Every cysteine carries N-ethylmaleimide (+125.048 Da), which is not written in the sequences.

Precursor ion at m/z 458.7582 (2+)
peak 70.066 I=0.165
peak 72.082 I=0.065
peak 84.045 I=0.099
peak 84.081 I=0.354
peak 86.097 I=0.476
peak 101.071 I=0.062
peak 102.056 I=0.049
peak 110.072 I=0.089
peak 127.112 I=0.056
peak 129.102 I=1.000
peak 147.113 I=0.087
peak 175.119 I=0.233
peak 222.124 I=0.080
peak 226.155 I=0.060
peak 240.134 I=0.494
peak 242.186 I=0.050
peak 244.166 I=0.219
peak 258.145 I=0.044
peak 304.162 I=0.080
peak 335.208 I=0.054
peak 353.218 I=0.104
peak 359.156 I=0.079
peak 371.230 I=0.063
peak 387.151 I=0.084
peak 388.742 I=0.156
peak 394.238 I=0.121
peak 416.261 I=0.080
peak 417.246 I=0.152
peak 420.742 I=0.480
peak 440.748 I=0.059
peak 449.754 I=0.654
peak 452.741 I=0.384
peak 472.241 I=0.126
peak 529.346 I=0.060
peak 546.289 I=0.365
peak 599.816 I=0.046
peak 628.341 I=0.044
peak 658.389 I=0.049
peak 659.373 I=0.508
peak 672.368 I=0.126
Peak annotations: y(1) +R at 175.119 | y(2) +E at 304.162 | y(3) +L at 417.246 | y(4) +E at 546.289 | y(5) +I at 659.373 | y(6)^2+ +K at 394.238 | b(2) +EK at 258.145 | b(3) +I at 371.230 | b(2)-18 at 240.134 | b(3)-18 at 353.218 | a(1) at 102.056 | prec-18^2+ at 449.754 | int. KI at 242.186 | E-18 immonium at 84.045 | K-17 immonium at 84.081 | L/I immonium at 86.097
Peptide call: EKIELER
Posterior probability: 90%
PTMs: none; Elemental formula: C39H69N11O14; Calculated monoisotopic mass: 915.5025 Da; Measured neutral mass: 915.502 Da

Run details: Origin (species): Drosophila melanogaster. Digested with trypsin. Tandem mass spectra were obtained on Q Exactive Plus by means of HCD fragmentation.